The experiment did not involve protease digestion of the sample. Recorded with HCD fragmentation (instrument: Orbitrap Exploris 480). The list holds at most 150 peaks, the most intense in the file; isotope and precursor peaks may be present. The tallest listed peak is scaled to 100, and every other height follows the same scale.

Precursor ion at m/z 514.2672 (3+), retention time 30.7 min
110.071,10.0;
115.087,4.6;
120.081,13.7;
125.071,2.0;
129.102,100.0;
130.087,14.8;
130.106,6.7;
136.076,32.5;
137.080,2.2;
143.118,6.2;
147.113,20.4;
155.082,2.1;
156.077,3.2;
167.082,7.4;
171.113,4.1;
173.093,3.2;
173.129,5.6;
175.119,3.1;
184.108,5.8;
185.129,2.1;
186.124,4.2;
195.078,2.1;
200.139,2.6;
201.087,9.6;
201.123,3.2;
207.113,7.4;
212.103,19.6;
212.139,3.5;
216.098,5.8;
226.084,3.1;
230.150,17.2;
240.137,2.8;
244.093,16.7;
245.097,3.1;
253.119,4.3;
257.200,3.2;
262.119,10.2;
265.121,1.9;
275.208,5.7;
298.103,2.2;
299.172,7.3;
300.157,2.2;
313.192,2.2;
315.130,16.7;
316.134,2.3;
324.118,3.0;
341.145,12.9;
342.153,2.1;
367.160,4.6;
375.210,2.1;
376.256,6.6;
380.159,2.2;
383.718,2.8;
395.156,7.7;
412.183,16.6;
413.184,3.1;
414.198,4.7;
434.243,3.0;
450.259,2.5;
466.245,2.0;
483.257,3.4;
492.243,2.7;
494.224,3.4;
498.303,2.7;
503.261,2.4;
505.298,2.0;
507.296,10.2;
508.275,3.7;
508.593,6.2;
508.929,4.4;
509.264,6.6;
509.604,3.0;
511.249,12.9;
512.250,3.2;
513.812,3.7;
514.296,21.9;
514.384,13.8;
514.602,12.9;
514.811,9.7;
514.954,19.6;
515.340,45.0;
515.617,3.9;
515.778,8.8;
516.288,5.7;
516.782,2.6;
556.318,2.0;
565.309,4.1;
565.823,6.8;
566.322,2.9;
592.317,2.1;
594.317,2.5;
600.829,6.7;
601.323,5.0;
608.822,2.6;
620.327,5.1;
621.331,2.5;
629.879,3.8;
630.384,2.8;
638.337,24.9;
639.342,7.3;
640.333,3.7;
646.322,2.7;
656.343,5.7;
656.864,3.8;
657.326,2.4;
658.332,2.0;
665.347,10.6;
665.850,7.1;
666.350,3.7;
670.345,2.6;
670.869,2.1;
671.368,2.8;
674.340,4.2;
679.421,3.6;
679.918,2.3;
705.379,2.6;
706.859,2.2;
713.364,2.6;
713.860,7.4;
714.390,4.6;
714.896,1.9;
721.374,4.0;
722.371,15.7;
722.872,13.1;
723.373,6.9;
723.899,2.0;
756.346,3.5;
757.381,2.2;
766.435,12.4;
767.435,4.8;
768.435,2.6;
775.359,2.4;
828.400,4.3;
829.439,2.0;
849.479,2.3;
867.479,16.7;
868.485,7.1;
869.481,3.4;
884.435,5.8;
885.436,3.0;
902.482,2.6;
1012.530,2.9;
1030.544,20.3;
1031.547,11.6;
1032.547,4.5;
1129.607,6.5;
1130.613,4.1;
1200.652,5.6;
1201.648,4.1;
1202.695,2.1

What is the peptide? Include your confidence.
{"PNEAVYTKMMTKK": "99%"}

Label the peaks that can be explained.
y1 147.113, y2 275.208, y3 376.256, y4 507.296, y5 638.337, y6 766.435, y6^2 383.718, y7 867.479, y7^2 434.243, y8 1030.544, y9 1129.607, y9^2 565.309, y10 1200.652, y10^2 600.829, y11^2 665.347, y12^2 722.371, b2 212.103, b3 341.145, b4 412.183, b5 511.249, b7 775.359, y1-18 129.102, y1-17 130.087, y5-18 620.327, y6-17^2 375.210, y8-18 1012.530, y10-17^2 592.317, y11-18^2 656.343, y12-18^2 713.364, y12-17^2 713.860, b2-17 195.078, b3-17 324.118, b4-17 395.156, b5-17 494.224, a2 184.108, a5 483.257, prec-17^3 508.593, internal-AV-28 143.118, internal-AV 171.113, internal-EA-28 173.093, internal-EA 201.087, internal-TK-18 212.139, internal-NE-28 216.098, internal-NE-18 226.084, internal-TK 230.150, internal-NE 244.093, internal-EAV 300.157, internal-NEA 315.130, internal-NEAV 414.198, immonium Y 136.076, y1-18 iso1 130.106, immonium Y iso1 137.080, internal-NE iso1 245.097, internal-NEA iso1 316.134, b4 iso1 413.184, prec-17^3 iso1 508.929, prec-17^3 iso2 509.264, b5 iso1 512.250, y5-18 iso1 621.331, y5 iso1 639.342, y11^2 iso1 665.850, y11^2 iso2 666.350, y12^2 iso1 722.872, y12^2 iso2 723.373, y6 iso1 767.435, y6 iso2 768.435, y7 iso1 868.485, y7 iso2 869.481, y8 iso1 1031.547, y8 iso2 1032.547, y9 iso1 1130.613, y10 iso1 1201.648

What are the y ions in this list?
y1, y2, y3, y4, y5, y6, y7, y8, y9, y10, y11 and y12.

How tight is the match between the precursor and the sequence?
Expected m/z 514.2669; deviation +0.6 ppm.

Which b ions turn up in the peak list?
b2, b3, b4, b5 and b7.

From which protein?
Glucose-6-phosphate 1-dehydrogenase (G6PD, P11413, Homo sapiens), residues 396 to 408.